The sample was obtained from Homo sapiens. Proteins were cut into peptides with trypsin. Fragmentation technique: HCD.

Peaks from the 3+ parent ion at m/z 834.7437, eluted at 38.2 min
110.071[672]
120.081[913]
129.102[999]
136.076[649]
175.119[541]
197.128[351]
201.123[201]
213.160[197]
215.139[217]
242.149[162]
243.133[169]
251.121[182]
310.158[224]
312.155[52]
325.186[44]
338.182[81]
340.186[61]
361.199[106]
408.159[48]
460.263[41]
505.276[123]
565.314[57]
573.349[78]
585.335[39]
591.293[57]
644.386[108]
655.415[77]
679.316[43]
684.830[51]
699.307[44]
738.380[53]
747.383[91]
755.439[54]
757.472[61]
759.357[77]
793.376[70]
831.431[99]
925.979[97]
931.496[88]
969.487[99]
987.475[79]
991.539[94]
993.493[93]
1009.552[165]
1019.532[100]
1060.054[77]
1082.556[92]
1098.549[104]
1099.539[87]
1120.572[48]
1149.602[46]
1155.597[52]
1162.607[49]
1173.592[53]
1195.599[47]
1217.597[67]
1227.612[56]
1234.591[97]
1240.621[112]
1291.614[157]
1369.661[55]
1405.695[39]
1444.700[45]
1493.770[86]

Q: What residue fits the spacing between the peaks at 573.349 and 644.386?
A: Observed 71.037, residue mass 71.037, matched to alanine (A).

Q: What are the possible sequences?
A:
1) LEDKGDTPLELGDDC(cam)SLALVWR 99%

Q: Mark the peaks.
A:
175.12,y1+
361.20,y2+
460.26,y3+
573.35,y4+
644.39,y5+
757.47,y6+
1234.59,y10+
1291.61,y11+
243.13,b2+
759.36,b7+
969.49,b9+
215.14,a2+
340.19,internal-PLE